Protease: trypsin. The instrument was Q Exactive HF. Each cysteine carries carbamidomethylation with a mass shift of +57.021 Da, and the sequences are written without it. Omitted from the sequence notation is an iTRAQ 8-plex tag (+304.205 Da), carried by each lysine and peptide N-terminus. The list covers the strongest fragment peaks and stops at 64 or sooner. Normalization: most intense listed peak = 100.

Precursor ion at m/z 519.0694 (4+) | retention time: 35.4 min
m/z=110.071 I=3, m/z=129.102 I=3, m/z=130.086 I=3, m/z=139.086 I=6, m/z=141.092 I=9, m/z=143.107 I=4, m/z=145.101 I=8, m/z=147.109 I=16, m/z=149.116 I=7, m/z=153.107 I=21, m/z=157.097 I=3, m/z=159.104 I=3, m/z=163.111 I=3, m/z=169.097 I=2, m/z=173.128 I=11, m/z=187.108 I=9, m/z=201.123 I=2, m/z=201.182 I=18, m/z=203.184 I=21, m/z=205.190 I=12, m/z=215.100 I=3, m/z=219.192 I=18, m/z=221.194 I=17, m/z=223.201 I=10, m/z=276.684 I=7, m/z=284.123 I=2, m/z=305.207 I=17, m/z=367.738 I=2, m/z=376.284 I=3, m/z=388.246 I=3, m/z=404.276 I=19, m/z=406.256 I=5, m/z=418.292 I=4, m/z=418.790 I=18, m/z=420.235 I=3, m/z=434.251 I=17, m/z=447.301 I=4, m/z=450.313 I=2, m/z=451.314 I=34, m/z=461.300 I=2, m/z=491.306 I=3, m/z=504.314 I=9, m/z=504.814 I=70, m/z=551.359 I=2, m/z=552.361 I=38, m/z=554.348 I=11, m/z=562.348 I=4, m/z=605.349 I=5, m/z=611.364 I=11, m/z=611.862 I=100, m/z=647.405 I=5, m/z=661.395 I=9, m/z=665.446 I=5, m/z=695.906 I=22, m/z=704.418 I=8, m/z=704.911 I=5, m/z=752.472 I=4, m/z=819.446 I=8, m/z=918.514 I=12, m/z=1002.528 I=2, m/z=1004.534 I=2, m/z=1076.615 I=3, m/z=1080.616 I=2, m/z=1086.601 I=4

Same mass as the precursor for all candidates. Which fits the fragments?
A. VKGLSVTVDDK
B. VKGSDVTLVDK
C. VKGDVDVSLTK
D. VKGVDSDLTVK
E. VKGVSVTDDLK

C, namely VKGDVDVSLTK.

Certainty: 99%
Peak labels:
  611.862 b6++
  504.814 b4++
  552.361 y2
  451.314 y1
  695.906 b8-H2O++
  404.276 b1
  418.790 b2++
  305.207 whole tag
  173.128 int(SL-CO)
  554.348 b5++
  661.395 b7++
  187.108 int(VS)
  704.418 int(KGDV)
  276.684 y2++
  605.349 int(KGD)
  665.446 y3
  704.911 b8++
  447.301 b3++
  752.472 y4
  376.284 a1
  215.100 int(DV)
  169.097 int(VS-H2O)
  201.123 int(SL)
  367.738 y4-H2O++